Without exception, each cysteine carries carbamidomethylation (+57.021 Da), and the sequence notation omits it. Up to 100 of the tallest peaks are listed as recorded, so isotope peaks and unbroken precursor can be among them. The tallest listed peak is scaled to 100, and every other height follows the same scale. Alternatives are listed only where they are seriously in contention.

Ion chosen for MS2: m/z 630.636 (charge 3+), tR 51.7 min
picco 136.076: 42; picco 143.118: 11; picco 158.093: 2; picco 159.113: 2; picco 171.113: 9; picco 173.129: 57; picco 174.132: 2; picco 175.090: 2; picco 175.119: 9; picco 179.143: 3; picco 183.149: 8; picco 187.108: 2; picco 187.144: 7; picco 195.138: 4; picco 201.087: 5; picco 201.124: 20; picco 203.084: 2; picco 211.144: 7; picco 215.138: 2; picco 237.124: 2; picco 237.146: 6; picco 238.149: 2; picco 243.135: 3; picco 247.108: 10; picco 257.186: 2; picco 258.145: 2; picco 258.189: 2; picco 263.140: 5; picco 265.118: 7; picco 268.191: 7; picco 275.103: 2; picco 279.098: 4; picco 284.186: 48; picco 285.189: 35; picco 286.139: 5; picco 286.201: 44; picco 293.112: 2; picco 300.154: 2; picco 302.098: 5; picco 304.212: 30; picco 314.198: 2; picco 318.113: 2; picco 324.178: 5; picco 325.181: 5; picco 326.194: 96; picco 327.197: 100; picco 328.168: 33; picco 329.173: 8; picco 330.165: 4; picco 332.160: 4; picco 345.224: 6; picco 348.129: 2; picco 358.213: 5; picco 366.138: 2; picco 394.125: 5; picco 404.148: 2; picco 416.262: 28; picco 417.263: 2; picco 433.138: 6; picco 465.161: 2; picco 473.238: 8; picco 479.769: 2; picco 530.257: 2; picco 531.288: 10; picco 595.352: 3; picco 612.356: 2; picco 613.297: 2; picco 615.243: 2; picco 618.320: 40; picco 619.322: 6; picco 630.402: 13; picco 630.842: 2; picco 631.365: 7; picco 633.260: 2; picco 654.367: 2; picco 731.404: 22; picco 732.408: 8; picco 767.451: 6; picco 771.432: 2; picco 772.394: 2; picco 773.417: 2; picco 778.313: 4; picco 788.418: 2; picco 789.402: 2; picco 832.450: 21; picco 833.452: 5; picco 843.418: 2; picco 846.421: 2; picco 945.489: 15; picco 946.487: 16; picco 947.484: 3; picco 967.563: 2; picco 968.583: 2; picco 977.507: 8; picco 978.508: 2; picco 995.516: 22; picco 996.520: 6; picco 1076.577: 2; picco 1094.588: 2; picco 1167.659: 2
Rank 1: SIMADDYVYTISDAGLR
Match confidence: confident, 99%
Mods: none; Bonds covered: 12 of 16; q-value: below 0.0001; Measured neutral mass: 1888.886 Da
Fragment assignments: 173.129 -> a2; 136.076 -> imm Y; 618.320 -> y6; 416.262 -> y4; 995.516 -> y9; 731.404 -> y7; 832.450 -> y8; 201.124 -> b2; 531.288 -> y5; 175.119 -> y1; 977.507 -> y9-H2O; 732.408 -> y7 M+1; 619.322 -> y6 M+1; 996.520 -> y9 M+1; 345.224 -> y3; 433.138 -> int. MADD; 302.098 -> int. ADD; 833.452 -> y8 M+1; 394.125 -> int. DDY; 778.313 -> b7-H2O; 332.160 -> b3; 633.260 -> b6; 1094.588 -> y10; 1076.577 -> y10-H2O; 417.263 -> y4 M+1; 615.243 -> b6-H2O; 465.161 -> int. ADDY; 158.093 -> y1-NH3; 174.132 -> a2 M+1; 978.508 -> y9-H2O M+1; 318.113 -> int. MAD

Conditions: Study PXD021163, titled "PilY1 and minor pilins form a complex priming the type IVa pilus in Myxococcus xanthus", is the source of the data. The sample was obtained from Myxococcus xanthus DK 1622. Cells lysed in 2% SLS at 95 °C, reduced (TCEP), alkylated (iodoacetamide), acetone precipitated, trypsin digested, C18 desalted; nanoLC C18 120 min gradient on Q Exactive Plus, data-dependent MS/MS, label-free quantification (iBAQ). The sample: strain: DK1622 derivative. Proteins were cut into peptides with trypsin.